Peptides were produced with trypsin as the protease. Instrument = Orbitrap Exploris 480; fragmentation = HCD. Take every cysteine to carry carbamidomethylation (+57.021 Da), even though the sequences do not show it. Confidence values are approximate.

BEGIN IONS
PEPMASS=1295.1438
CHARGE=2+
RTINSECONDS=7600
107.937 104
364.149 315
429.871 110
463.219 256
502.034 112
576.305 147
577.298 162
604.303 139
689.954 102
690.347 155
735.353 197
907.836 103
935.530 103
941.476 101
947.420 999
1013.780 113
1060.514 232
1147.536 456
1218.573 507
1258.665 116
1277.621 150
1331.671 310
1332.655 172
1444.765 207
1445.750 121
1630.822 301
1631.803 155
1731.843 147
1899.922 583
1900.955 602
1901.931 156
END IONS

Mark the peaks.
604.30 = y6, 735.35 = y7 +M, 947.42 = y9 +PD, 1060.51 = y10 +L, 1147.54 = y11 +S, 1218.57 = y12 +A, 1331.67 = y13 +L, 1444.77 = y14 +L, 1630.82 = y16 +GE, 1731.84 = y17 +T, 1899.92 = y19 +PA, 364.15 = b3 +TFD, 463.22 = b4 +V, 576.31 = b5 +L, 690.35 = b6 +N, 941.48 = b9-H2O

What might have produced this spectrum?
TFDVLNPATGELLASLPDMGAAETR 0.99